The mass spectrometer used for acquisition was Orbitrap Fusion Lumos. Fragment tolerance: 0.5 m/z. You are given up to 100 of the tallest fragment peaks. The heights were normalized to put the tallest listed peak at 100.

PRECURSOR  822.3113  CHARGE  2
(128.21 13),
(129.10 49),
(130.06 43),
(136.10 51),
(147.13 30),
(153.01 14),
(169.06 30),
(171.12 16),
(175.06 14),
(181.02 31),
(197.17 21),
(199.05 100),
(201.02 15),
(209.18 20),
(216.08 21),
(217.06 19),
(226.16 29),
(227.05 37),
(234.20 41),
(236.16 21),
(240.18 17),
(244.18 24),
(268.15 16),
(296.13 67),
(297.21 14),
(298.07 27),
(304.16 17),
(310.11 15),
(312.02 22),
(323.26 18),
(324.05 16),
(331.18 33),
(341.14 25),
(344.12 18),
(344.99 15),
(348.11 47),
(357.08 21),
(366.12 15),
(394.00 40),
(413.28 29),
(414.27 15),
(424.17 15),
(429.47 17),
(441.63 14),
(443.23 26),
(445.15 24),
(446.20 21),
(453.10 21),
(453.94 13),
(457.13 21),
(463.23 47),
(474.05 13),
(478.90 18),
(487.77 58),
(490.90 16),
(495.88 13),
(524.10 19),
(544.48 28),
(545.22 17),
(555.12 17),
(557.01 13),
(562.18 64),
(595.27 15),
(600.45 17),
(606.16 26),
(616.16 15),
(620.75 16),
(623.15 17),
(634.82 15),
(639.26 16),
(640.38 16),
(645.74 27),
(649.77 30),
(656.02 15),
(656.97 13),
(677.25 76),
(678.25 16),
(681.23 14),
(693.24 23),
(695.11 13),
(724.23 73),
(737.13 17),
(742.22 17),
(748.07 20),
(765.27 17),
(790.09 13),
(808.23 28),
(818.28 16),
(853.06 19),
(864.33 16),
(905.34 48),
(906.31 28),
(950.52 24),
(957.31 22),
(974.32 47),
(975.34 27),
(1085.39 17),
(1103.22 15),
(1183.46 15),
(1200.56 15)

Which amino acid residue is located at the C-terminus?
Lysine, K.

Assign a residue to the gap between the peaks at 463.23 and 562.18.
Spacing 98.95 -> valine (V), residue mass 99.07.

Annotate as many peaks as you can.
129.10 [y1-H2O] | 147.13 [y1] | 199.05 [b2-H2O] | 216.08 [y2-H2O] | 234.20 [y2] | 348.11 [y3] | 443.23 [b4] | 445.15 [y4-H2O] | 463.23 [y4] | 487.77 [y9-H3PO4²⁺] | 545.22 [y5-NH3] | 562.18 [y5] | 649.77 [y11²⁺] | 677.25 [y6] | 678.25 [y6 iso1] | 808.23 [y7] | 818.28 [b7-H2O] | 905.34 [y8] | 906.31 [y8 iso1] | 974.32 [y9-H3PO4] | 975.34 [y9-H3PO4 iso1] | 1200.56 [y11-H3PO4]

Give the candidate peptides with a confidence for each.
ESEPES[Phospho]PMDVDNSK
Chance of being right: 0.99